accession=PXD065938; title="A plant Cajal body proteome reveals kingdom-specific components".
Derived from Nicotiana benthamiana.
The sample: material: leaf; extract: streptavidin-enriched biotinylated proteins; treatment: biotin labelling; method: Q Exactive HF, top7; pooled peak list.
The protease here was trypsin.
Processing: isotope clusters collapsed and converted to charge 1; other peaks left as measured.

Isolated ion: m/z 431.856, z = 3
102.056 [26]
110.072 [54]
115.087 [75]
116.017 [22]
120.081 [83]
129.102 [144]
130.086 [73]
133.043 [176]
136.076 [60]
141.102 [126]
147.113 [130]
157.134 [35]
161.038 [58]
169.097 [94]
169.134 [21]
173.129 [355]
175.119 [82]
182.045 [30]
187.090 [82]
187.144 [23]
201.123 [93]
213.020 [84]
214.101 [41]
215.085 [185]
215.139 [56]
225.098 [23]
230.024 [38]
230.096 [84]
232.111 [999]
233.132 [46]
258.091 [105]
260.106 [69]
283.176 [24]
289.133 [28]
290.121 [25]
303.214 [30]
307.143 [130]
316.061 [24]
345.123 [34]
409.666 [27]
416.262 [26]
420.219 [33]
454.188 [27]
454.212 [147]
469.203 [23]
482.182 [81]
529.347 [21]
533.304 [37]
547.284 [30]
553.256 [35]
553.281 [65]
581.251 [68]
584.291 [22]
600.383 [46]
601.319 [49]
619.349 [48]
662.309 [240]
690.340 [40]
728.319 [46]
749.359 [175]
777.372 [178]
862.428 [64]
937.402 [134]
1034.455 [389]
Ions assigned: 232.111 is a_2; 1034.455 is y_8; 777.372 is y_6; 133.043 is a_1; 454.212 is y_3; 129.102 is y_1-18; 937.402 is y_7; 307.143 is y_2; 147.113 is y_1; 258.091 is internal PC(+57.02); 230.096 is internal PC(+57.02)-28; 120.081 is immonium F; 482.182 is internal PC(+57.02)SH; 130.086 is y_1-17; 260.106 is b_2; 581.251 is internal PC(+57.02)SHV; 553.281 is y_4; 110.072 is immonium H; 728.319 is internal PC(+57.02)SHVF; 690.340 is y_5; 345.123 is internal PC(+57.02)S; 289.133 is y_2-18; 290.121 is y_2-17; 469.203 is y_7^2; 225.098 is internal SH
Best hit: C(+57.02)VPC(+57.02)SHVFC(+57.02)K (secure)
Modifications: carbamidomethylation on C1, carbamidomethylation on C4 and carbamidomethylation on C9
Intensity explained: 56%
Bonds covered: 8 of 9
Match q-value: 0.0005